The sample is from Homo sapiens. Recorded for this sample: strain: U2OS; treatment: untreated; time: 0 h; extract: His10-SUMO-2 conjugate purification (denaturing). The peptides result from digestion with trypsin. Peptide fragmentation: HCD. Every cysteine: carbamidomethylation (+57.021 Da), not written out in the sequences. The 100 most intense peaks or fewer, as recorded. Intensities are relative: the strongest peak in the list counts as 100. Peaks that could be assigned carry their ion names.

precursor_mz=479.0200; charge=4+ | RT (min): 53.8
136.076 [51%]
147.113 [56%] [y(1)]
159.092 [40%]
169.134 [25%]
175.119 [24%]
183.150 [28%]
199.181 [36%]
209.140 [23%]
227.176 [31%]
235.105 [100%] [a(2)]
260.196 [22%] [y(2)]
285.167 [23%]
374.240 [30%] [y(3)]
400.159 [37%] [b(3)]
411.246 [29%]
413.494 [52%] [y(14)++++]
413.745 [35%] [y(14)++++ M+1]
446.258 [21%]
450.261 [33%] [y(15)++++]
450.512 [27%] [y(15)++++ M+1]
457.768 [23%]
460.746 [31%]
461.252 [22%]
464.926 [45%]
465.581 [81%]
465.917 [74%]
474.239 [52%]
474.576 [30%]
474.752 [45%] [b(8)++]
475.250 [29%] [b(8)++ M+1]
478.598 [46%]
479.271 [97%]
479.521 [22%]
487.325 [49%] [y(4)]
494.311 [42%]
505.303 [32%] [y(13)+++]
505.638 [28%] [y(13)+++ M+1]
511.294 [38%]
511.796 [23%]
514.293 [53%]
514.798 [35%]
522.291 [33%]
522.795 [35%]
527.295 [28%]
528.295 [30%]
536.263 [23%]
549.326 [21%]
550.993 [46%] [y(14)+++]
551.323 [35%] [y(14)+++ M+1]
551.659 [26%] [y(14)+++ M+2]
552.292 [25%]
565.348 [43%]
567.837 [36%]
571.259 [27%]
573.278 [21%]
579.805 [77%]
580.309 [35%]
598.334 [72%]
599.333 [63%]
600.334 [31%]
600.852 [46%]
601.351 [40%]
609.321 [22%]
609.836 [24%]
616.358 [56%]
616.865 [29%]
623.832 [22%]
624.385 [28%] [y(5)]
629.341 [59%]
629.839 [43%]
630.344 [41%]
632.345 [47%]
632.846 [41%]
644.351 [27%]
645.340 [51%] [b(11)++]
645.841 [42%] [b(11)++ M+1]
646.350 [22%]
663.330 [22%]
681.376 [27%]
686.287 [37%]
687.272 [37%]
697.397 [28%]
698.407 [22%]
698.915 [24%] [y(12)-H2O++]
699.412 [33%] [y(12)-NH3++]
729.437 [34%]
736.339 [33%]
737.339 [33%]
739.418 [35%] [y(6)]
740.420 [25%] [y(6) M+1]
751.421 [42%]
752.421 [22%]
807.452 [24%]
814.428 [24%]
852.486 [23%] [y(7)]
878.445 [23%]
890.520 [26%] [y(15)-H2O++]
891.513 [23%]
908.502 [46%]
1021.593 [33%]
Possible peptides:
- DFHVVRGHILDHLNLK - 0.99
Modified residues: none; Calculated monoisotopic mass: 1912.0431 Da; Error: +4.0 ppm; Matched intensity: 27%; Protein: Zinc finger and BTB domain-containing protein 39 (ZBTB39, O15060); Location: 463-478; Precursor neutral mass: 1912.051 Da
Likely interfering peptide: RQNGDDPLLTYRFPPK, 4+, precursor 480.01. Ions: 285.167 [b(2)]; 571.259 [b(5)]; 686.287 [b(6)]; 807.452 [y(6)]; 908.502 [y(7)]